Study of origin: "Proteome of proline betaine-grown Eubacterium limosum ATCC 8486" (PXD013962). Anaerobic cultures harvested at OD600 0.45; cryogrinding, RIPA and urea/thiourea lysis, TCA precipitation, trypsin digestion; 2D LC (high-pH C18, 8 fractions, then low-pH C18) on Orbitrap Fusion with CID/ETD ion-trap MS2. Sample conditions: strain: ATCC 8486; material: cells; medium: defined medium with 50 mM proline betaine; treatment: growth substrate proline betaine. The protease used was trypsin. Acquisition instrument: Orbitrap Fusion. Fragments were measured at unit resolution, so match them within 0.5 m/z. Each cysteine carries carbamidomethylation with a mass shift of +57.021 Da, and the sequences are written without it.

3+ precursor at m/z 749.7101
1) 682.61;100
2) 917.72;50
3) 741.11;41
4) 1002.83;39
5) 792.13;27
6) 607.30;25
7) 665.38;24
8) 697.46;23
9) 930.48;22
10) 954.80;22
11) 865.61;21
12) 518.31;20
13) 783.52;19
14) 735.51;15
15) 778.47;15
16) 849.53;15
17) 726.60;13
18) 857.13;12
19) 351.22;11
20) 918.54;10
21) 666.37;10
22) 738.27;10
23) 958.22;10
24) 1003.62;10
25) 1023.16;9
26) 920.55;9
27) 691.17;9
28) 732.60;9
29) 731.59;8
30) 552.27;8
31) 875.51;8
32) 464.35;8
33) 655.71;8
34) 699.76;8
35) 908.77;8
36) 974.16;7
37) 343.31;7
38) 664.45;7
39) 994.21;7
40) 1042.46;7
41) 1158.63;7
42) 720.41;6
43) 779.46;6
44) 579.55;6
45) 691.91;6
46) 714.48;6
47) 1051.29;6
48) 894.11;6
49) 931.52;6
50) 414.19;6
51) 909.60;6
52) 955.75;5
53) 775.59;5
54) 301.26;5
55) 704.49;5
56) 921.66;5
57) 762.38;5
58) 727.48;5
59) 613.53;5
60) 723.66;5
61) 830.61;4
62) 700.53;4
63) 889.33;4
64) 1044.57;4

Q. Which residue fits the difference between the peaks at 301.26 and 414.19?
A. The observed gap, 112.93, agrees with the residue mass of leucine or isoleucine (L/I), 113.08.

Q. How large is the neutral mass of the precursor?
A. M = (m/z − 1.00728) × 3 = 2246.108 Da.

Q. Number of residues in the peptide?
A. A total of 21 residues.

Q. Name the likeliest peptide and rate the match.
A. NEGIGVQHYNSQAALFGQSVK
Confidence in the match: high
Other possibilities: n/a

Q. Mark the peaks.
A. 301.26 -> b3, 414.19 -> b4, 518.31 -> y5, 552.27 -> b6-18, 664.45 -> b12^2, 665.38 -> y6, 666.37 -> y6 13C, 699.76 -> b13^2, 726.60 -> b14-18^2, 735.51 -> b14^2, 775.59 -> y14^2, 778.47 -> y7, 779.46 -> y7 13C, 792.13 -> b15^2, 849.53 -> y8, 865.61 -> b16^2, 894.11 -> b17^2, 917.72 -> y17^2, 920.55 -> y9, 921.66 -> y9 13C, 958.22 -> b18^2, 974.16 -> y18^2, 1002.83 -> y19^2, 1051.29 -> b20^2

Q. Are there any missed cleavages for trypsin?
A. Missed cleavages: none.